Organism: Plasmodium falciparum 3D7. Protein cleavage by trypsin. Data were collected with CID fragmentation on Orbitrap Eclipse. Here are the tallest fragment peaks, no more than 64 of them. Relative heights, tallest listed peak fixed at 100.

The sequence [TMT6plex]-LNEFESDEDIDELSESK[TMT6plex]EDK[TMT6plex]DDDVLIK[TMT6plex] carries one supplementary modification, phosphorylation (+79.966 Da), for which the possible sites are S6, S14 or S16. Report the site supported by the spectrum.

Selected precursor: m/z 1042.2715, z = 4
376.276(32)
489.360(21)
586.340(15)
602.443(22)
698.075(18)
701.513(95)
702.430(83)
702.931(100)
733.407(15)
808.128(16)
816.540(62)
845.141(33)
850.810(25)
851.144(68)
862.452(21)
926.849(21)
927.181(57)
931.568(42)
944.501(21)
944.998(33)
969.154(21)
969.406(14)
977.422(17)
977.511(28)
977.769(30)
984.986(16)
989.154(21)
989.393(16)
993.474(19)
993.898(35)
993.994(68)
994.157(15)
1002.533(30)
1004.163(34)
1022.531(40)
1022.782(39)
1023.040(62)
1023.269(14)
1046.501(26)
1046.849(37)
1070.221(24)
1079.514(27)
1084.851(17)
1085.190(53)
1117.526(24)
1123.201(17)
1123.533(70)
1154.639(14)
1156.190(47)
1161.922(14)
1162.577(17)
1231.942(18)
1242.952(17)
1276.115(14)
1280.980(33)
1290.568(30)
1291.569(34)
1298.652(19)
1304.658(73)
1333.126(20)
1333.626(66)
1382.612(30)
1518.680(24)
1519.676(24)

Localization to S6 is in line with y16+++ at 850.810, y18+++ at 926.849 and y14++ at 1154.639; localization to S14 is not. The signal assigned to y12+++ at 698.075, y16+++ at 850.810 and y18+++ at 926.849 is compatible with S6 and not with S16. Answer: S6 ([TMT6plex]-LNEFES[Phospho]DEDIDELSESK[TMT6plex]EDK[TMT6plex]DDDVLIK[TMT6plex]).

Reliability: secure
Fragment matches: 376.276 y1; 489.360 y2; 586.340 b3; 602.443 y3; 698.075 y12+++; 701.513 y4; 702.430 y8++; 702.931 y8++ isotope; 733.407 b4; 816.540 y5; 850.810 y16+++; 851.144 y16+++ isotope; 862.452 b5; 926.849 y18+++; 927.181 y18+++ isotope; 931.568 y6; 1046.501 b7-H3PO4; 1117.526 b22+++; 1154.639 y14++; 1290.568 b9-H3PO4; 1291.569 b9-H3PO4 isotope; 1333.126 b19-H3PO4++; 1518.680 b11-H3PO4; 1519.676 b11-H3PO4 isotope